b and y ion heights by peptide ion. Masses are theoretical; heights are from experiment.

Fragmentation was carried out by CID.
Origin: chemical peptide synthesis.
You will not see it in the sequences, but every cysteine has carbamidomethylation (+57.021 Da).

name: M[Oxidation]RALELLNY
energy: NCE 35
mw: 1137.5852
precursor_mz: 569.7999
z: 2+
Mz: [991.56, 957.52, 843.48, 835.46, 764.42, 730.39, 651.33, 617.31, 522.29, 496.28, 488.26, 479.26, 422.24, 409.21, 375.18, 365.70, 309.16, 304.14, 296.12, 182.08]
ab: [1, 20, 100, 1, 1, 48, 7, 27, 15, 2, 15, 83, 37, 18, 2, 5, 1, 2, 45, 7]
ann: ["y8", "b8", "b7", "y7", "y6", "b6", "y5", "b5", "y4", "y8++", "b4", "b8++", "b7++", "y3", "b3", "b6++", "b5++", "b2", "y2", "y1"]

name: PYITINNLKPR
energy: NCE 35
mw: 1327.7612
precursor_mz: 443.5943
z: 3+
Mz: [1068.65, 1057.60, 955.57, 929.51, 854.52, 816.43, 741.44, 702.38, 627.39, 616.36, 588.34, 534.83, 513.35, 475.26, 400.27, 374.21, 314.20, 272.17, 261.12, 257.18, 200.64, 175.12, 136.59]
ab: [1, 1, 4, 1, 5, 4, 11, 2, 8, 100, 3, 5, 9, 7, 26, 19, 4, 27, 80, 2, 1, 3, 6]
ann: ["y9", "b9", "y8", "b8", "y7", "b7", "y6", "b6", "y5", "y10++", "b5", "y9++", "y4", "b4", "y3", "b3", "y5++", "y2", "b2", "y4++", "y3++", "y1", "y2++"]

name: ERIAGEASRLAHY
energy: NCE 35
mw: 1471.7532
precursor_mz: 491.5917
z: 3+
Mz: [1154.63, 1074.53, 1003.50, 946.47, 817.43, 814.41, 746.39, 727.37, 659.36, 656.34, 646.35, 594.31, 577.82, 542.30, 537.77, 527.29, 503.26, 502.25, 485.76, 473.74, 470.27, 409.22, 407.71, 399.24, 390.18, 373.70, 364.19, 330.18, 319.14, 286.15, 264.15, 252.13, 200.12, 182.08]
ab: [1, 1, 1, 1, 1, 1, 2, 1, 1, 16, 80, 6, 100, 10, 3, 2, 2, 2, 10, 1, 2, 23, 1, 1, 2, 2, 1, 1, 10, 2, 1, 1, 1, 9]
ann: ["b11", "y10", "y9", "y8", "y7", "b8", "y6", "b7", "y5", "b6", "b12++", "y11++", "b11++", "b10++", "y10++", "b5", "y4", "y9++", "b9++", "y8++", "b4", "y7++", "b8++", "b3", "y3", "y6++", "b7++", "y5++", "y2", "b2", "b5++", "y4++", "b3++", "y1"]